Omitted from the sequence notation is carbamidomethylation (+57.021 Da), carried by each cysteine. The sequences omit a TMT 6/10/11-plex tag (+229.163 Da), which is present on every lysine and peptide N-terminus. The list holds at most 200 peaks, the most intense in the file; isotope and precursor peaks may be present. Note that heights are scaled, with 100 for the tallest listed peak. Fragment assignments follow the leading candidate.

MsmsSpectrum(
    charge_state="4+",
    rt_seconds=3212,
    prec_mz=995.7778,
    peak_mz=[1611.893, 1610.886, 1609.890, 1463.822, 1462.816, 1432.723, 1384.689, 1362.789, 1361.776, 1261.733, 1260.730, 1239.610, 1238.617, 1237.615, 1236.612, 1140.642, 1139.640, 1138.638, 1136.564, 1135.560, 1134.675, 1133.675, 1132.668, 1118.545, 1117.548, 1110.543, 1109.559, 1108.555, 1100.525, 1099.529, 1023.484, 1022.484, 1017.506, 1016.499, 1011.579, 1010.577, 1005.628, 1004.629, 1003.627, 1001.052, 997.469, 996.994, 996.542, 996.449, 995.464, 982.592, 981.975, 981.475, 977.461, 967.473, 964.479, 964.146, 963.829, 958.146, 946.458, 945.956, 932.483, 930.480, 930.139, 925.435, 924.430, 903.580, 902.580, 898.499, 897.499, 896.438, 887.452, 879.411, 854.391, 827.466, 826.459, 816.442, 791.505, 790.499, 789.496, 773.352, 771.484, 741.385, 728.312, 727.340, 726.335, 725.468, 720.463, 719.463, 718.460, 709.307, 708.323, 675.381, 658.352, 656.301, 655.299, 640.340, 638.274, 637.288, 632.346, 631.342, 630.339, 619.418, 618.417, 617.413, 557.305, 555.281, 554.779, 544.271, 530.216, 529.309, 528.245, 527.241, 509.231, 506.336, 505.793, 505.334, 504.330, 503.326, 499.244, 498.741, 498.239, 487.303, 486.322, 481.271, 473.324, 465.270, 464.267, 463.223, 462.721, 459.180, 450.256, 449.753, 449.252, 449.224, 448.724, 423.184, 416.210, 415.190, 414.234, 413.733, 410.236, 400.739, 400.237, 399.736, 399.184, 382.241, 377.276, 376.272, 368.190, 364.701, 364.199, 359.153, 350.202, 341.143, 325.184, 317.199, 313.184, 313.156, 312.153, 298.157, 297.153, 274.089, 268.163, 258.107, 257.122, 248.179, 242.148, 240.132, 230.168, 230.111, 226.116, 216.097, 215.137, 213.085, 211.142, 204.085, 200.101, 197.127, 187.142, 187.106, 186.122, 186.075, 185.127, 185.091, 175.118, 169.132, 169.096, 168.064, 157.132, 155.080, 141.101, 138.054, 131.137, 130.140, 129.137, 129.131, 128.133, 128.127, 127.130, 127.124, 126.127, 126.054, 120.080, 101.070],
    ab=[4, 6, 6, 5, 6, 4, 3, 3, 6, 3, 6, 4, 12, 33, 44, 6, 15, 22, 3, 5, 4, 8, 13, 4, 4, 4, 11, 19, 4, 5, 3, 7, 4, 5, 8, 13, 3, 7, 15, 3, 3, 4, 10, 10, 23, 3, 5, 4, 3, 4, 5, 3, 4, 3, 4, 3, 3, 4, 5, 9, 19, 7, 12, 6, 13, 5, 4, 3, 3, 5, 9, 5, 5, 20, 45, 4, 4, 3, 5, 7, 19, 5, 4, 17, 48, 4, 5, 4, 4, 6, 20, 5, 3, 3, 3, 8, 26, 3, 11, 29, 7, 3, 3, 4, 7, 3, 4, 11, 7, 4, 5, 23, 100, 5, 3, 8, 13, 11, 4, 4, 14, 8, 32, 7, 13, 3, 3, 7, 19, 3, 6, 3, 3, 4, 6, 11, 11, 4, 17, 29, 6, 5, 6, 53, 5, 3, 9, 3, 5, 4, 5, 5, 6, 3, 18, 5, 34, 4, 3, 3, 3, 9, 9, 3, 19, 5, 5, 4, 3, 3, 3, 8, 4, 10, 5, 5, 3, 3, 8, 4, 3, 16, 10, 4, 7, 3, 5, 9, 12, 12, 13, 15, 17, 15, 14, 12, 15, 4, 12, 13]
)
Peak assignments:
101.070	immonium Q
120.080	immonium F
126.127	reporter ion
127.124	reporter ion
127.130	reporter ion
128.127	reporter ion
128.133	reporter ion
129.131	reporter ion
129.137	reporter ion
130.140	reporter ion
131.137	reporter ion
141.101	int(AP-CO)
157.132	int(AL-CO)
169.096	int(AP)
169.132	int(PV-CO)
185.127	int(AL)
187.142	int(TL-CO)
197.127	int(PV)
200.101	int(QA)
215.137	int(TL)
216.097	int(SQ)
226.116	int(QP)
230.111	int(TQ)
230.168	tag ion
240.132	int(APA)
242.148	int(LQ)
257.122	int(QQ)
258.107	int(QE)
268.163	int(PVA)
297.153	int(QAP)
298.157	int(QAP) M+1
312.153	int(PVD)
313.156	int(PVD) M+1
313.184	int(ALQ)
317.199	b1
325.184	int(QPV)
341.143	int(TQE-H2O)
359.153	int(TQE)
368.190	int(QAPA)
376.272	y1
377.276	y1 M+1
399.184	int(PVDS)
410.236	int(ALQP)
414.234	int(ATIQ)
415.190	int(SQQA)
459.180	int(DSQQ)
464.267	b2
465.270	b2 M+1
486.322	y2-H2O
487.303	y2-NH3
504.330	y2
505.334	y2 M+1
506.336	y2 M+2
527.241	int(PVDSQ)
528.245	int(PVDSQ) M+1
557.305	int(PAQIF)
617.413	y3
618.417	y3 M+1
619.418	y3 M+2
630.339	b4-H3PO4
631.342	b4-H3PO4 M+1
632.346	b4-H3PO4 M+2
655.299	int(PVDSQQ)
656.301	int(PVDSQQ) M+1
658.352	int(PAQIFT)
718.460	y4
719.463	y4 M+1
720.463	y4 M+2
728.312	b4
771.484	y5-H2O
789.496	y5
790.499	y5 M+1
791.505	y5 M+2
826.459	b6-H3PO4
827.466	b6-H3PO4 M+1
896.438	a6
897.499	b7-H3PO4
898.499	b7-H3PO4 M+1
902.580	y6
903.580	y6 M+1
924.430	b6
925.435	b6 M+1
977.461	b7-H2O
1001.052	y16-H2O^2
1003.627	y7
1004.629	y7 M+1
1005.628	y7 M+2
1010.577	b8-H3PO4
1011.579	b8-H3PO4 M+1
1108.555	b8
1109.559	b8 M+1
1132.668	y8
1133.675	y8 M+1
1134.675	y8 M+2
1138.638	b9-H3PO4
1139.640	b9-H3PO4 M+1
1140.642	b9-H3PO4 M+2
1236.612	b9
1237.615	b9 M+1
1238.617	b9 M+2
1260.730	y9
1261.733	y9 M+1
1361.776	y10
1362.789	y10 M+1
1432.723	b11
1462.816	y11
1463.822	y11 M+1
1609.890	y12
1610.886	y12 M+1
1611.893	y12 M+2
Possible identities:
  SFPS(ph)PVALQPVDSQQAPAQIFTTQETLATIQK [0.99]
PTMs: phosphorylation on S4 | Error: +1.8 ppm | Share of listed intensity explained: 71% | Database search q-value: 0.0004 | Organism: Danio rerio | Neutral mass: 3979.082 Da | Order not shown by the fragments: P3-S4, P5-V6, A7-L8, P10-V11, D12-I20

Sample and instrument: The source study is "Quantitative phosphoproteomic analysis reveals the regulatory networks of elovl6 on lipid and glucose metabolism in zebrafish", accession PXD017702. Sample from Danio rerio. Experimental condition: material: liver; extract: IMAC phosphopeptide enrichment; tmt mix: wild type and elovl6 knockout livers. Proteolysis: trypsin. Fragmentation: HCD; instrument: Q Exactive Plus.